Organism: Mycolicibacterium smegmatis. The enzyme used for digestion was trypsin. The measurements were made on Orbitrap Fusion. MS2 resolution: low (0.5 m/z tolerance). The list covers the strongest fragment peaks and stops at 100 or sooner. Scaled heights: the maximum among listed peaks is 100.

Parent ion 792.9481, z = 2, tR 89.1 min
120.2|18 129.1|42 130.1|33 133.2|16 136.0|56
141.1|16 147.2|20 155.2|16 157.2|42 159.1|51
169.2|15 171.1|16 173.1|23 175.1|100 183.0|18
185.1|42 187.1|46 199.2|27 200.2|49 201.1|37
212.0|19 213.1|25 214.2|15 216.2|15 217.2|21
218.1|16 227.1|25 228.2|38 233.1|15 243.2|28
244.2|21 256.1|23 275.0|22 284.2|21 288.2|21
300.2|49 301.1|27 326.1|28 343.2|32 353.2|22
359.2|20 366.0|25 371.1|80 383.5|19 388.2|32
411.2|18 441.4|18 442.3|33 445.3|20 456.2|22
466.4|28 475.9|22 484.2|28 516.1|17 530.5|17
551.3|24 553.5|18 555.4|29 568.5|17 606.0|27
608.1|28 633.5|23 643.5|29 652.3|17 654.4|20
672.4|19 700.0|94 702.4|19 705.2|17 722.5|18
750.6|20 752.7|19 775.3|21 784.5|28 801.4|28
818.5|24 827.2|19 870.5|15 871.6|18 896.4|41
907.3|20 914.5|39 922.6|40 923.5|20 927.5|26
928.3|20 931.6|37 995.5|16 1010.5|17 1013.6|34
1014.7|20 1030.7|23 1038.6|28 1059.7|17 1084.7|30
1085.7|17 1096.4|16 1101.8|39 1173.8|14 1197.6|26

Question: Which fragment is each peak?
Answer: y1 +R 175.1, y6 818.5, y7 +L 931.6, y8 +V 1030.7, y9 +A 1101.8, y9(2+) 551.3, y10(2+) +L 608.1, y11(2+) +A 643.5, y12(2+) +L 700.0, b2 +GE 187.1, b3 +L 300.2, b4 +A 371.1, b5 +L 484.2, b6 +A 555.4, b7 +V 654.4, b10 +LVE 995.5, y1-H2O 157.2, y3-NH3 445.3, y5-NH3 702.4, y6-NH3 801.4, y9-NH3 1084.7, b4-H2O 353.2, a2 159.1, y7(2+) or b5-H2O 466.4, y9-NH3 iso1 1085.7

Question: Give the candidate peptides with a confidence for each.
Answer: {"GELALAVLVEQMRR": "secure"}

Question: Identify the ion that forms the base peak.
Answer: The peak at m/z 175.1 comes from y1, that is, the last residue (R), charge 1+.

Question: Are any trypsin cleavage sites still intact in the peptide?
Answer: Missed cleavage count: 1; located after R13.